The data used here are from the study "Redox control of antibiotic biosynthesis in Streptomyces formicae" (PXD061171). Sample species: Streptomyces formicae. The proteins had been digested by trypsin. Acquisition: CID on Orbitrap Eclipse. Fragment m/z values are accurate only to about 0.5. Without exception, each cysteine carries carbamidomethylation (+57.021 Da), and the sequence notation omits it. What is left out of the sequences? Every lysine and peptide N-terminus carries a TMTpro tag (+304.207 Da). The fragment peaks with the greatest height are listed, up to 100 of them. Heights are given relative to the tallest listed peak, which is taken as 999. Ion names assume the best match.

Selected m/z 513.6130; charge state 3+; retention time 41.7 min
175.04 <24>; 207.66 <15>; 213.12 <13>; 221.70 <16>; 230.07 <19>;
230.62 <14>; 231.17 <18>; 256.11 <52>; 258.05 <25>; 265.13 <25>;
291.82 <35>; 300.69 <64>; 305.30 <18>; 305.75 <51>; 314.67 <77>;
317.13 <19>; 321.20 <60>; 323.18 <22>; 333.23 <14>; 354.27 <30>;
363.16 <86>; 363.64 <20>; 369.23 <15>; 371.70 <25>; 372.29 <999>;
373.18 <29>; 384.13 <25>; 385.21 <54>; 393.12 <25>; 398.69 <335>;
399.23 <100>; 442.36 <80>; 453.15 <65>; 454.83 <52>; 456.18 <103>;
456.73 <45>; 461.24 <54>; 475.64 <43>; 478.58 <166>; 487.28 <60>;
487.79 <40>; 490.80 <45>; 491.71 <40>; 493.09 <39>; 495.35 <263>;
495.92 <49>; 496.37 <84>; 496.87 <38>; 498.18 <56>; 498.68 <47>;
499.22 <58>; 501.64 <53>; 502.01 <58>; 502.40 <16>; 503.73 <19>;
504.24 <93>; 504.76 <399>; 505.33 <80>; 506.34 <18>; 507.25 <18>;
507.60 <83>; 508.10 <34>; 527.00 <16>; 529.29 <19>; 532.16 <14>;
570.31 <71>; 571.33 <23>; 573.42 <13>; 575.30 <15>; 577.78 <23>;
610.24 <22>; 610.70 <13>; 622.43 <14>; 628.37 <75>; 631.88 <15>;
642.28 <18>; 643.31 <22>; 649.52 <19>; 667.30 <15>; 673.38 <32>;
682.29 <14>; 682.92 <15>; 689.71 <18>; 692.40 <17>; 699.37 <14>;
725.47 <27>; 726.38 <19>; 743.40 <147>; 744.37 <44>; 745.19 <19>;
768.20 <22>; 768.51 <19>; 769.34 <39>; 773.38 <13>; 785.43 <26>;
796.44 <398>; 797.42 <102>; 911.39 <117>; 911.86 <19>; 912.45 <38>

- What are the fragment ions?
  - 175.04: y1
- 385.21: y3
- 570.31: y5
- 796.44: y7
- 398.69: y7^2+
- 911.39: y8
- 456.18: y8^2+
- 442.36: b1
- 628.37: b3
- 743.40: b4
- 372.29: b4^2+
- 577.78: b8^2+
- 495.35: y4-18
- 363.16: b4-18^2+
- 504.76: b7-18^2+
- 507.60: precursor-18^3+
- 571.33: y5 iso1
- 744.37: b4 iso1
- 797.42: y7 iso1

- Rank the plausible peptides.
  {"HSVDPEGQPLR": 0.99}

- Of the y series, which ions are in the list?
  y1, y3, y5, y7 and y8.